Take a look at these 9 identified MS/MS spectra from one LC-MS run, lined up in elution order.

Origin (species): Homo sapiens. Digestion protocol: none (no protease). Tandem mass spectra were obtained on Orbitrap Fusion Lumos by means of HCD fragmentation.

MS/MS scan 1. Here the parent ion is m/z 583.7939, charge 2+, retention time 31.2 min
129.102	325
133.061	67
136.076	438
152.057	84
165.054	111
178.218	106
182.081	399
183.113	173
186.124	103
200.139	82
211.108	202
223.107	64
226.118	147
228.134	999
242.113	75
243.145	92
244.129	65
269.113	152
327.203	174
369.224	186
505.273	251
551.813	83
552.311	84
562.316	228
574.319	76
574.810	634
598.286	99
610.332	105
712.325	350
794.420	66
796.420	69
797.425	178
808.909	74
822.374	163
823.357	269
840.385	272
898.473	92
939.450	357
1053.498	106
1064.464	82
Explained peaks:
mz,ion
182.081,y1 +Y
269.113,y2 +S
598.286,y5 +KNS
712.325,y6 +N
840.385,y7 +Q
939.450,y8 +V
1053.498,y9 +N
228.134,b2 +LN
327.203,b3 +V
898.473,b8
822.374,y7-H2O
823.357,y7-NH3
211.108,b2-NH3
794.420,b7-NH3
200.139,a2
243.145,int(NK)
136.076,Y immonium
ID: LNVQNKNSSY, 99%
Molecular formula: C49H79N15O18
Measured neutral mass: 1165.573 Da
Residues whose order the peaks leave open: K6-S8

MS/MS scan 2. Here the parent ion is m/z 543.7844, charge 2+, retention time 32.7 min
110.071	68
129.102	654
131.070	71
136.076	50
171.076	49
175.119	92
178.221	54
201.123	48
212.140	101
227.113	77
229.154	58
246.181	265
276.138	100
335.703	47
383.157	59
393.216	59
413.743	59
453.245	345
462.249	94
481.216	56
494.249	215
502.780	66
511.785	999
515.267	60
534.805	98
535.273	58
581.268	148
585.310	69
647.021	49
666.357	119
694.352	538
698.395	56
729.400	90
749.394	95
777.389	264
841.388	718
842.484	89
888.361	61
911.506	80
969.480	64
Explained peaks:
mz,ion
246.181,y2 +KV
393.216,y3 +M[+15.9949]
581.268,b5
694.352,b6 +L
841.388,b7 +M[+15.9949]
969.480,b8 +K
229.154,y2-NH3
227.113,b2-NH3
777.389,b7-CH4SO
666.357,a6
511.785,prec-CH4SO(2+)
535.273,prec-NH3(2+)
136.076,Y immonium
ID: RSYSSLM[+15.9949]KV, 99%
Molecular formula: C46H79N13O15S
Protein's organism: Homo sapiens
Measured neutral mass: 1085.554 Da
Residues whose order the peaks leave open: R1-S5
Another precursor seems to contribute: SRLNNIVNR, 2+, precursor 543.31. Ions: y1 175.119, b5 585.310, b6 698.395, y6 729.400, y7 842.484, b8 911.506

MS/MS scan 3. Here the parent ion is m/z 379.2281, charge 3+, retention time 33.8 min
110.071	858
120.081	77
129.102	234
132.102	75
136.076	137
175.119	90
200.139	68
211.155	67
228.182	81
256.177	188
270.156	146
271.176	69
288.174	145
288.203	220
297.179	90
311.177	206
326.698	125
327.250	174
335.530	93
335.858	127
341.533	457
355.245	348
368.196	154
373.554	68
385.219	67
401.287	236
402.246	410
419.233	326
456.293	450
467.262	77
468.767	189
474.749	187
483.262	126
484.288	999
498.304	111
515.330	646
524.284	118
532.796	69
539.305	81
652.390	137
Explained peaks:
mz,ion
132.102,y1 +I
288.203,y2 +R
401.287,y3 +I
515.330,y4 +N
652.390,y5 +H
326.698,y5(2+)
256.177,b2 +RV
355.245,b3 +V
484.288,b4 +E
311.177,b5(2+) +H
368.196,b6(2+) +N
271.176,y2-NH3
498.304,y4-NH3
120.081,b2-NH3(2+)
467.262,b4-NH3
228.182,a2
327.250,a3
456.293,a4
373.554,prec-NH3(3+)
110.071,H immonium
ID: RVVEHNIRI, 99%
Molecular formula: C49H86N18O13
Protein's organism: Homo sapiens
Measured neutral mass: 1134.662 Da
Residues whose order the peaks leave open: R1-V2

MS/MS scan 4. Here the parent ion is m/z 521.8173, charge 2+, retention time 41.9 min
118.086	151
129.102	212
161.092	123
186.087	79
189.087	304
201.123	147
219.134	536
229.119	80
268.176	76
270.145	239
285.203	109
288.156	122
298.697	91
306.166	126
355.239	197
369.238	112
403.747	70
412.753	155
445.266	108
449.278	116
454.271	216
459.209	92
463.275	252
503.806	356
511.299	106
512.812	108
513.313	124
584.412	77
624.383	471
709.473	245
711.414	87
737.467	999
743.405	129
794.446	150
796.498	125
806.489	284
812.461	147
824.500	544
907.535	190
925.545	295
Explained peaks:
mz,ion
118.086,y1 +V
219.134,y2 +T
306.166,y3 +S
285.203,b2 +KR
511.299,b4 +PE
624.383,b5 +I
737.467,b6 +I
369.238,b6(2+)
824.500,b7 +S
412.753,b7(2+)
925.545,b8 +T
463.275,b8(2+)
201.123,y2-H2O
288.156,y3-H2O
268.176,b2-NH3
806.489,b7-H2O
403.747,b7-H2O(2+)
907.535,b8-H2O
454.271,b8-H2O(2+)
709.473,a6
512.812,prec-H2O(2+)
161.092,int(ST-CO)
189.087,int(ST)
513.313,prec-H2O(2+)+i
ID: KRPEIISTV, 99%
Molecular formula: C46H83N13O14
Protein's organism: Homo sapiens
Measured neutral mass: 1041.620 Da
Residues whose order the peaks leave open: K1-R2, P3-E4

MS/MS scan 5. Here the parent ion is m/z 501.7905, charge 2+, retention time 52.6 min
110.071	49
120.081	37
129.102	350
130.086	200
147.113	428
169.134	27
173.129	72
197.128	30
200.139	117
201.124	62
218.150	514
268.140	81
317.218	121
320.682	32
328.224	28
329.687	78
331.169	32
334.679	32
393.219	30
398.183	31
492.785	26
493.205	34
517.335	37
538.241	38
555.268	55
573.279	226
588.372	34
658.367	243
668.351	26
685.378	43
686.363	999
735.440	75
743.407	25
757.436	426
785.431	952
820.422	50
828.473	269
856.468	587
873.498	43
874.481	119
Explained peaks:
mz,ion
147.113,y1 +K
218.150,y2 +A
317.218,y3 +V
517.335,y5 +SI
588.372,y6 +A
735.440,y7 +F
268.140,b2 +[-17.0265]-QR
573.279,b5 +FAS
686.363,b6 +I
785.431,b7 +V
393.219,b7(2+)
856.468,b8 +A
129.102,y1-H2O
130.086,y1-NH3
200.139,y2-H2O
201.124,y2-NH3
398.183,b3-NH3
555.268,b5-H2O
668.351,b6-H2O
334.679,b6-H2O(2+)
658.367,a6
757.436,a7
828.473,a8
492.785,prec-H2O(2+)
120.081,F immonium
ID: [-17.0265]-QRFASIVAK, 99%
Molecular formula: C46H75N13O12
Protein's organism: Homo sapiens
Measured neutral mass: 1001.566 Da
Residues whose order the peaks leave open: Q1-R2

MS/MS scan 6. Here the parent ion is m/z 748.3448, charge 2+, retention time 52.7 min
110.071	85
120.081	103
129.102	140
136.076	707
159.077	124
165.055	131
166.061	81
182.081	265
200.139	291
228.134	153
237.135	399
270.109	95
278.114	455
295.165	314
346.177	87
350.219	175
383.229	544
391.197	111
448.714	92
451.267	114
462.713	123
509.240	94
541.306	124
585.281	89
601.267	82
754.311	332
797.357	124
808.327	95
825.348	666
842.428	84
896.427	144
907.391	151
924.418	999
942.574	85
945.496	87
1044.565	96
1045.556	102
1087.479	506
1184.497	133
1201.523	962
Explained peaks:
mz,ion
182.081,y1 +Y
295.165,y2 +L
159.077,b2 +AS
754.311,b7
825.348,b8 +A
924.418,b9 +V
462.713,b9(2+)
1087.479,b10 +Y
1201.523,b11 +N
601.267,b11(2+)
391.197,y3-H2O
270.109,b3-H2O
808.327,b8-NH3
907.391,b9-NH3
1184.497,b11-NH3
797.357,a8
896.427,a9
200.139,int(NL-CO)
228.134,int(NL)
278.114,int(YN)
110.071,H immonium
136.076,Y immonium
ID: ASENTNHAVYNLY, 99%
Molecular formula: C65H94N18O23
Protein's organism: Homo sapiens
Measured neutral mass: 1494.675 Da
Residues whose order the peaks leave open: A1-S2, E3-H7

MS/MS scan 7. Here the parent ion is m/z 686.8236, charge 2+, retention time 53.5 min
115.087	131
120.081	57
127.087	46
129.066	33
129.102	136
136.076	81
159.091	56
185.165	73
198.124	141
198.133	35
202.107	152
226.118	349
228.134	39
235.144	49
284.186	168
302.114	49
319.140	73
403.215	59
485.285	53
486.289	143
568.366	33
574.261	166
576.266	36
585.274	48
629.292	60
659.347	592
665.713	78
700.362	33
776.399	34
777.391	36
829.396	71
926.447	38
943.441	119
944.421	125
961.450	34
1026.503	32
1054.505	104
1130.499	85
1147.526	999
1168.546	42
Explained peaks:
mz,ion
319.140,y2 +NW
1147.526,y9
574.261,y9(2+)
226.118,b2 +PQ
926.447,b8
1054.505,b9 +Q
1168.546,b10 +N
302.114,y2-NH3
1130.499,y9-NH3
629.292,y10-H2O(2+)
576.266,b10-NH3(2+)
198.124,a2
1026.503,a9
120.081,F immonium
159.091,W immonium
ID: PQPGRENFQNW, 90%
Molecular formula: C61H85N19O18
Protein's organism: Homo sapiens
Measured neutral mass: 1371.633 Da
Residues whose order the peaks leave open: P1-Q2, P3-F8

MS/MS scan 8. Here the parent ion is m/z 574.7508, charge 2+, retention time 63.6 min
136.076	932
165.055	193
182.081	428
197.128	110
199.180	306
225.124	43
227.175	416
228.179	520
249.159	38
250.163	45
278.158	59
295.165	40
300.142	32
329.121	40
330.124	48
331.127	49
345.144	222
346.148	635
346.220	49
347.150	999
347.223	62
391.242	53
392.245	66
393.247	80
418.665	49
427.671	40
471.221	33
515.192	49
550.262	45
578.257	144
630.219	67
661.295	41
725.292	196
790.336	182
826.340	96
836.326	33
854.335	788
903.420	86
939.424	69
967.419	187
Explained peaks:
mz,ion
182.081,y1 +Y
295.165,y2 +L
225.124,b2 +[-17.0265]-QL
578.257,b5 +DTH
725.292,b6 +M[+15.9949]
854.335,b7 +E
427.671,b7(2+)
967.419,b8 +L
661.295,b6-CH4SO
790.336,b7-CH4SO
836.326,b7-H2O
418.665,b7-H2O(2+)
903.420,b8-CH4SO
197.128,a2
550.262,a5
826.340,a7
939.424,a8
515.192,int(THM[+15.9949]E)
136.076,Y immonium
ID: [-17.0265]-QLDTHM[+15.9949]ELY, 99%
Molecular formula: C50H73N11O18S
Protein's organism: Homo sapiens
Measured neutral mass: 1147.487 Da
Residues whose order the peaks leave open: Q1-L2, D3-H5

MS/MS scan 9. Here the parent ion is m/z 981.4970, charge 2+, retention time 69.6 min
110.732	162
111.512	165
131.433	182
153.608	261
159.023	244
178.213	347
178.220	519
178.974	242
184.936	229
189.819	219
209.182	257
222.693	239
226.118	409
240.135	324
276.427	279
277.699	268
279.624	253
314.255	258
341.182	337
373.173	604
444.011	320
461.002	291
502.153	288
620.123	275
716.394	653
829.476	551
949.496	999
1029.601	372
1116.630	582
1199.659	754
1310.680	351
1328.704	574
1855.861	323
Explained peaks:
mz,ion
716.394,y6
829.476,y7 +L
1029.601,y9 +SI
1116.630,y10 +S
240.135,b2 +[-17.0265]-QK
341.182,b3 +T
1199.659,y11-CH4SO
1328.704,y12-CH4SO
949.496,prec-CH4SO(2+)
ID: [-17.0265]-QKTGTAEM[+15.9949]SSILEERILG, 90%
Molecular formula: C82H140N22O31S
Protein's organism: Homo sapiens
Measured neutral mass: 1960.979 Da
Residues whose order the peaks leave open: Q1-K2, G4-M8, S10-I11, E13-G18